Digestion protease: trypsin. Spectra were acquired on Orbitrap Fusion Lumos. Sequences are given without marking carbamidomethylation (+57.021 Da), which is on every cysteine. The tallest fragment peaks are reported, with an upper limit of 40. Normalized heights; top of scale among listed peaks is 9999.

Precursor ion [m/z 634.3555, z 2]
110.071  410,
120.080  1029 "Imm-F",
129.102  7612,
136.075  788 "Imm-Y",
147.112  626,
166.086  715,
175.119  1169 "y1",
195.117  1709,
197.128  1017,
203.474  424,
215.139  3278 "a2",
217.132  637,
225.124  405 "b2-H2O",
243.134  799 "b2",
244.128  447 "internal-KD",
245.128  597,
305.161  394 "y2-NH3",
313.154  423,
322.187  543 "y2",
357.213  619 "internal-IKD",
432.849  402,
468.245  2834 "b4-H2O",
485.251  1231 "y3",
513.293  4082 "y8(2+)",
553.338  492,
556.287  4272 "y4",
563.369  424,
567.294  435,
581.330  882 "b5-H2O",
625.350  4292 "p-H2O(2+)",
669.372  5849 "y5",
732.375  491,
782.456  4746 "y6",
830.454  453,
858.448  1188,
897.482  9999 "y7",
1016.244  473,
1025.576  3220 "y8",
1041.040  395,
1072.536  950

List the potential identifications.
* EIKDIIAYFR: 0.99

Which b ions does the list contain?
b2.

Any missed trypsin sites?
1, located after K3.

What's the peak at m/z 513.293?
m/z 513.293 represents y8(2+), namely the last 8 residues (KDIIAYFR), charge 2+.

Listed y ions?
y1, y2, y3, y4, y5, y6, y7 and y8.